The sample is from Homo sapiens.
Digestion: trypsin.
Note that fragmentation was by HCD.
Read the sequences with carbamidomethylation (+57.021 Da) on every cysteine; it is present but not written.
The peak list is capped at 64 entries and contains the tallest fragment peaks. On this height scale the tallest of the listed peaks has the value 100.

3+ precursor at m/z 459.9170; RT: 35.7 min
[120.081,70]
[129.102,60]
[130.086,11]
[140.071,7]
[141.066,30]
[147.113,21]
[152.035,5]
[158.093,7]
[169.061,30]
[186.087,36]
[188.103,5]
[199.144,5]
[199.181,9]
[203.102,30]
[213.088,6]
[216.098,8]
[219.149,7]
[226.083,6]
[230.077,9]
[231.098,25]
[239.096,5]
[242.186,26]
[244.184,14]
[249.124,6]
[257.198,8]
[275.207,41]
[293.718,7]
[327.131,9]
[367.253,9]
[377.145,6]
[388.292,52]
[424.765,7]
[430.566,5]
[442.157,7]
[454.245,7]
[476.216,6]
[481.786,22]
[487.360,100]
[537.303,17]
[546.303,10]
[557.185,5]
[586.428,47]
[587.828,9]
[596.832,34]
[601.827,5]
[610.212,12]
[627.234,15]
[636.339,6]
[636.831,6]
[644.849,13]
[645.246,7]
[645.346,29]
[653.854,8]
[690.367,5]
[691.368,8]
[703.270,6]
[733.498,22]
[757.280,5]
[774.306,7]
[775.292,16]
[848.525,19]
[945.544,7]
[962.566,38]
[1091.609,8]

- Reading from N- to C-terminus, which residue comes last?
  K, lysine.

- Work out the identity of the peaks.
  120.081 -> F immonium | 129.102 -> y1-H2O | 130.086 -> y1-NH3 | 147.113 -> y1 | 188.103 -> a2 | 199.144 -> int VV | 216.098 -> b2 | 230.077 -> int ND | 242.186 -> int LK | 244.184 -> y4^2+ | 257.198 -> y2-H2O | 275.207 -> y2 | 293.718 -> y5^2+ | 367.253 -> y6^2+ | 377.145 -> int NDF | 388.292 -> y3 | 424.765 -> y7^2+ | 454.245 -> prec-NH3^3+ | 476.216 -> int NDFV | 481.786 -> y8^2+ | 487.360 -> y4 | 537.303 -> y9-H2O^2+ | 546.303 -> y9^2+ | 586.428 -> y5 | 627.234 -> b6-H2O | 645.246 -> b6 | 733.498 -> y6 | 774.306 -> b7-H2O | 775.292 -> b7-NH3 | 848.525 -> y7 | 945.544 -> y8-NH3 | 962.566 -> y8 | 1091.609 -> y9

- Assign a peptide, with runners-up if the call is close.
  (+43.01)-TAAENDFVVLKK (very high)